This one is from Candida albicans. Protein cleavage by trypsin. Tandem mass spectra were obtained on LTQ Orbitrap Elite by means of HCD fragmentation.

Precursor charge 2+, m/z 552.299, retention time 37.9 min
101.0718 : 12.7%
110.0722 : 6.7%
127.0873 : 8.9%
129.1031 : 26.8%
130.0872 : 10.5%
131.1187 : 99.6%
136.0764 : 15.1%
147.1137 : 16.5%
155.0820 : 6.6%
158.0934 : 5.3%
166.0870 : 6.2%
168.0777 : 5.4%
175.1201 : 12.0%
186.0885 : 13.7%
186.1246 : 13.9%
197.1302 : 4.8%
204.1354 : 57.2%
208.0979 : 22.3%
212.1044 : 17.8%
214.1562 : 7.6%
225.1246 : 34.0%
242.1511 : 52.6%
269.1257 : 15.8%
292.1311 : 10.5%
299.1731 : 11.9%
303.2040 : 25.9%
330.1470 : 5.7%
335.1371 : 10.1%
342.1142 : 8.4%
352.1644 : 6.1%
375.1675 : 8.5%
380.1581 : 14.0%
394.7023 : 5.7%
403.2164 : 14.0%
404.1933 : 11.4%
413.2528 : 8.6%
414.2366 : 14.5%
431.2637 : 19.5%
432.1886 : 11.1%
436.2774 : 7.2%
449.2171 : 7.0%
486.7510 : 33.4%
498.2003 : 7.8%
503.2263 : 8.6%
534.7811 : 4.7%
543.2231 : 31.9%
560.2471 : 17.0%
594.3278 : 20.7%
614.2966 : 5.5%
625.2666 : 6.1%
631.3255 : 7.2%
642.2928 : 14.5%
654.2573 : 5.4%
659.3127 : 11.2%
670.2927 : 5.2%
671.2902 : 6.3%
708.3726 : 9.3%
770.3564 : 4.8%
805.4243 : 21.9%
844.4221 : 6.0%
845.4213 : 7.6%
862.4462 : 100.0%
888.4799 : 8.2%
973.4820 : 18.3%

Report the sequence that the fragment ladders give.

Since the precursor at m/z 552.299 has charge 2+, its neutral mass is 1102.583 Da.

y ions: C-terminus first, starting mass water plus a proton (19.018):
y1 147.1137: +128.0959 = K
y2 204.1354: +57.0217 = G
y3 303.2040: +99.0686 = V
y4 431.2637: +128.0597 = Q
y5 594.3278: +163.0641 = Y
y6 708.3726: +114.0448 = N
y7 805.4243: +97.0517 = P
y8 862.4462: +57.0219 = G
From the final y ion to the whole peptide (MH+): 241.14 = tentatively L/I + Q, order unknown

For the b series, read from the N-terminus and start from a proton (1.007):
b2 242.1511: +241.1438 = tentatively L/I + Q, order unknown
b3 299.1731: +57.0220 = G

Combined: [gap 241.1438]GPNYQVGK. These steps give only the mass of each gap.

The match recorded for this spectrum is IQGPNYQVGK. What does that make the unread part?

241.1438 Da is IQ, whose residues add up to 241.143.
Peptide mass: 1102.577 Da (calculated).

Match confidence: 0.99
Fragment ions:
147.1137,y(1)
204.1354,y(2)
303.2040,y(3)
431.2637,y(4)
594.3278,y(5)
708.3726,y(6)
805.4243,y(7)
403.2164,y(7)++
862.4462,y(8)
242.1511,b(2)
299.1731,b(3)
129.1031,y(1)-H2O
130.0872,y(1)-NH3
186.1246,y(2)-H2O
413.2528,y(4)-H2O
414.2366,y(4)-NH3
394.7023,y(7)-NH3++
845.4213,y(8)-NH3
973.4820,y(9)-NH3
225.1246,b(2)-NH3
214.1562,a(2)
127.0873,GP-CO internal
155.0820,GP internal
158.0934,QG-CO internal
186.0885,QG internal
212.1044,PN internal
269.1257,GPN internal
292.1311,YQ internal
375.1675,PNY internal
432.1886,GPNY internal
503.2263,PNYQ internal
101.0718,imm(Q)
136.0764,imm(Y)